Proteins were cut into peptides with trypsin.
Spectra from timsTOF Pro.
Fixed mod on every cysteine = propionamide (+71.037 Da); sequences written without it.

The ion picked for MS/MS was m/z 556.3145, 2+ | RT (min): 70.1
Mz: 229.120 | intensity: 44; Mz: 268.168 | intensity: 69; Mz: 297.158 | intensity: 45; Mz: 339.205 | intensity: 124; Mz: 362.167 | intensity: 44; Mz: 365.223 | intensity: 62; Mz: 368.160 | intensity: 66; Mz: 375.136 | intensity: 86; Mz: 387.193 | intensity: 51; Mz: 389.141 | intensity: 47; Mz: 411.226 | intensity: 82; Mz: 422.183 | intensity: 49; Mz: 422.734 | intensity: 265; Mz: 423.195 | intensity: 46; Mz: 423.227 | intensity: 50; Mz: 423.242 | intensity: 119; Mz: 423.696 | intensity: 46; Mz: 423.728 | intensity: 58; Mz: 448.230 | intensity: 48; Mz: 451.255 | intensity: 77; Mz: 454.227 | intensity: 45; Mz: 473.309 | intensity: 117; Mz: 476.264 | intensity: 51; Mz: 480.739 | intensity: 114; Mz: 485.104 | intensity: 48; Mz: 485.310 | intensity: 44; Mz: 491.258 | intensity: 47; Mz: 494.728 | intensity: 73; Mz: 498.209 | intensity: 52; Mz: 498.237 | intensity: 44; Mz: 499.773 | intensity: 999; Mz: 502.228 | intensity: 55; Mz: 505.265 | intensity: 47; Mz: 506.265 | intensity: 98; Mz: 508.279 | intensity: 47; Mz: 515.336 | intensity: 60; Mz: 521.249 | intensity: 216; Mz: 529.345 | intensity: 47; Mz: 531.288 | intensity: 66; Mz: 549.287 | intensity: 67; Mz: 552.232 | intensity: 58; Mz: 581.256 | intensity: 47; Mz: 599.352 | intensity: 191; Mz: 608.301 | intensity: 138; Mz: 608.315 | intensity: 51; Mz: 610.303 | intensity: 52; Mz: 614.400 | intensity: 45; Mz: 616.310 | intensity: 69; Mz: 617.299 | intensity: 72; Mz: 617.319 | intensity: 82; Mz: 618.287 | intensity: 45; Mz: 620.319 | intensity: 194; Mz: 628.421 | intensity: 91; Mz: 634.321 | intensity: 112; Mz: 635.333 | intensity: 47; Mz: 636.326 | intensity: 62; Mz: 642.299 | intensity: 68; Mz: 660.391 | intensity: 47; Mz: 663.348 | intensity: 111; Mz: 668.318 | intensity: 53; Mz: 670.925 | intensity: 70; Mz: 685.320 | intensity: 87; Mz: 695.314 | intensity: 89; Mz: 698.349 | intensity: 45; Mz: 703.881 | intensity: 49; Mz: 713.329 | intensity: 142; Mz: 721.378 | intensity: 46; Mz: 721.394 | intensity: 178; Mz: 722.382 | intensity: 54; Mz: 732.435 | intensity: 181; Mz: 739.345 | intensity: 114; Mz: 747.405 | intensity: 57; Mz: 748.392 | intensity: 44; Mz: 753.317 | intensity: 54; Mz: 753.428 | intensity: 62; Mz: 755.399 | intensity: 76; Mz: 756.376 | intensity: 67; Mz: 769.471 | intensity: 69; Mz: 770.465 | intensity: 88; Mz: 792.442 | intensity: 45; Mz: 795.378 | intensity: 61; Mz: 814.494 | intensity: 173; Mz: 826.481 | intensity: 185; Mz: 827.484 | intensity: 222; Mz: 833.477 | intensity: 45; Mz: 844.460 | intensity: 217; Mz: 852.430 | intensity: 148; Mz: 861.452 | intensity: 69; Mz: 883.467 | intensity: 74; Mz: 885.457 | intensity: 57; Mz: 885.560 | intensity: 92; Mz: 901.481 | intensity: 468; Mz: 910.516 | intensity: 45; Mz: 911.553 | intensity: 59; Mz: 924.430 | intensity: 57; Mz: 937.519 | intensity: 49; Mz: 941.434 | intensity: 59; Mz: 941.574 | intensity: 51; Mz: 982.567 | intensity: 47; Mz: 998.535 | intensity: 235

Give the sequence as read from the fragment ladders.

Precursor (2+) at m/z 556.3145: neutral mass 1110.614 Da.

y series, C-terminal residue first, counted from water plus a proton (19.018):
y ion 506.265: +487.247 = a gap of unknown composition
y ion 634.321: +128.056 = Q
y ion 747.405: +113.084 = L/I
y ion 844.460: +97.055 = P
y ion 901.481: +57.021 = G
y ion 998.535: +97.054 = P
The last y ion falls 113.09 short of MH+, which corresponds to L/I

b series | from N-terminus | start H+ (1.007):
b ion 268.168: +267.161 = a gap of unknown composition
b ion 365.223: +97.055 = P
b ion 721.394: +356.171 = a gap of unknown composition
b ion 852.430: +131.036 = M
End of the b ladder to MH+ - H2O: 241.18 = tentatively K + L/I, order unknown

Between the cleavages of b 721.394 and y 506.265, by the precursor mass: 115.03 = D

Combined: LPGPLQDM[gap 241.18]. These steps give only the mass of each gap. Mass does not tell L from I, so L stands for either.

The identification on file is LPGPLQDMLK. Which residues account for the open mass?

The gap of 241.18 is LK, calculated 241.179.
Total: 1110.611 Da calculated, 1110.614 Da from the precursor.

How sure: high
Identified fragments:
499.773,y9++
901.481,y8
422.734,y7++
998.535,y9
844.460,y7
721.394,b7
852.430,b8
608.301,int PGPLQD
339.205,int PLQ
634.321,y5
506.265,y4
375.136,int QDM
883.467,y8-H2O
617.299,y5-NH3
268.168,b3
616.310,y5-H2O
365.223,b4
747.405,y6
491.258,y9-NH3++
454.227,int PLQD